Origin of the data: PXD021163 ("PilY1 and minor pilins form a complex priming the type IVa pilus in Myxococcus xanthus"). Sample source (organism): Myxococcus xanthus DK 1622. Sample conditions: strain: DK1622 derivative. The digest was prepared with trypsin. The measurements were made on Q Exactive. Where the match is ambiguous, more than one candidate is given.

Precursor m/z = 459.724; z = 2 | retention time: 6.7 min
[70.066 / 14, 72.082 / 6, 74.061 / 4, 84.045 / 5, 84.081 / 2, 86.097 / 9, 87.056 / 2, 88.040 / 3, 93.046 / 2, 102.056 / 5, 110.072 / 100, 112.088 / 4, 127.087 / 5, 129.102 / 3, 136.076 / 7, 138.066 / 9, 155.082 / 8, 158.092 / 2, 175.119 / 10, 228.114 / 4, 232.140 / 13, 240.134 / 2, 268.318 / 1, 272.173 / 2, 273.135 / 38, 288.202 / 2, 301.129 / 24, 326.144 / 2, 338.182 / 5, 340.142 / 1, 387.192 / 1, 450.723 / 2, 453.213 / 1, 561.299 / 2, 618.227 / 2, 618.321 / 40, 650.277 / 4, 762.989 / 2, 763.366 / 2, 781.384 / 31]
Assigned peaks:
84.045: immonium E-H2O
86.097: immonium L/I
102.056: immonium E
110.072: immonium H
112.088: immonium R-NH3
136.076: immonium Y
158.092: y1-NH3
175.119: y1
232.140: y2
273.135: a2
301.129: b2
340.142: b3-H2O
450.723: parent-H2O^2
561.299: y5
618.321: y6
763.366: y7-H2O
781.384: y7
Top hit: HYGSLEGR (confidence 99%)
PTMs: none | Chemical formula: C39H59N13O13 | Calculated monoisotopic mass: 917.4355 Da | Backbone bonds with an ion: 5 of 7 | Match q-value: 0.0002